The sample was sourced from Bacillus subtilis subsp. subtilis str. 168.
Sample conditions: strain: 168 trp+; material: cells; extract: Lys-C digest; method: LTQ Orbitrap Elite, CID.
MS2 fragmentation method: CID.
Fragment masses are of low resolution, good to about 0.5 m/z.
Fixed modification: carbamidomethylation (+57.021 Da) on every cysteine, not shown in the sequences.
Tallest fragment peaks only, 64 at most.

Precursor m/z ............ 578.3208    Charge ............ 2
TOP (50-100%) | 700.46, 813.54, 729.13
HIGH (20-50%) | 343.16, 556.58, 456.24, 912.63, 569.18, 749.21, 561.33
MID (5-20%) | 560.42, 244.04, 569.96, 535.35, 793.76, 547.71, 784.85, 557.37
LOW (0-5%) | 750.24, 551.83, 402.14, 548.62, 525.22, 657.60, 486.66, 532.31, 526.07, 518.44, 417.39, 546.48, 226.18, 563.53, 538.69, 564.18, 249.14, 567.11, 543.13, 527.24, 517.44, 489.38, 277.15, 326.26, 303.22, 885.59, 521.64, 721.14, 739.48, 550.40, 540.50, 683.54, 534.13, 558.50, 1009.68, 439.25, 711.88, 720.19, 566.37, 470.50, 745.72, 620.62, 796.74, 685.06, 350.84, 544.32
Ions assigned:
- y3, 417.39
- y4, 532.31
- y6, 700.46
- y7, 813.54
- y8, 912.63
- b2, 244.04
- b3, 343.16
- b4, 456.24
- b7, 739.48
- b9, 1009.68
- b2-H2O, 226.18
- b4-NH3, 439.25
- b5-H2O, 535.35
- prec-H2O²⁺, 569.18
Peptide matches:
#1 NEVLPADVK[Carbamyl]K | 85%
Elemental formula: C50H86N14O17
Bond coverage: 6 of 9
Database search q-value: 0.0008
Protein's organism: Bacillus subtilis
Order taken from the database: N1-E2, P5-A6, V8-K9